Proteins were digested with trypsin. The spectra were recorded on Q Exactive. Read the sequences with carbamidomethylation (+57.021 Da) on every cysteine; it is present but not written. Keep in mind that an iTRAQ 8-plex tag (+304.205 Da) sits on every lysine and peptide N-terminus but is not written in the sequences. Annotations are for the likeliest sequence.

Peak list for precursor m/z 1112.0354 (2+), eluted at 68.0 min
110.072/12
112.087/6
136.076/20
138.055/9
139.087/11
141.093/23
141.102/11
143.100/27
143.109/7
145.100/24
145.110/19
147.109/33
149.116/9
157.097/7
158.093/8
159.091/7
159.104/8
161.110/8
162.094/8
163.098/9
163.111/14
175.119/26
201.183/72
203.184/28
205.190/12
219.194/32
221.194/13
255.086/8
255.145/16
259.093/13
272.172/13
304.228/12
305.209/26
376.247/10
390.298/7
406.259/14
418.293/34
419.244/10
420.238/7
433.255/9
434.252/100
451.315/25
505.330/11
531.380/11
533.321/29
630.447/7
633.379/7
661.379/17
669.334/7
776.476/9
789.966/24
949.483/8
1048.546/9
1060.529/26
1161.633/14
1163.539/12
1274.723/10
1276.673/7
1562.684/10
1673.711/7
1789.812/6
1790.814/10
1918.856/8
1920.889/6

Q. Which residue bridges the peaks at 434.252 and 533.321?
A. Gap of 99.069 observed, consistent with residue mass 99.068 for valine (V).

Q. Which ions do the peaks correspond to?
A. Imm-R-NH3 (112.087); Imm-Y (136.076); y1-NH3 (158.093); y1 (175.119); y2-NH3 (255.145); y2 (272.172); cleaved tag (305.209); a1 (406.259); y3 (419.244); b1 (434.252); a2 (505.330); b2 (533.321); a3 (633.379); b3 (661.379); y5 (669.334); y8 (1060.529); b8 (1163.539); y13 (1562.684); y14-NH3 (1673.711); y15 (1789.812); y15 isotope (1790.814)

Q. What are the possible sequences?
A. EVQGNESDLFMSYFPR (confidence 0.99)

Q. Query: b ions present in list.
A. b1, b2, b3 and b8.

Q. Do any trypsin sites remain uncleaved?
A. None.

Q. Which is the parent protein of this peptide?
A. Macrophage-capping protein (CAPG, P40121), residues 97 to 112.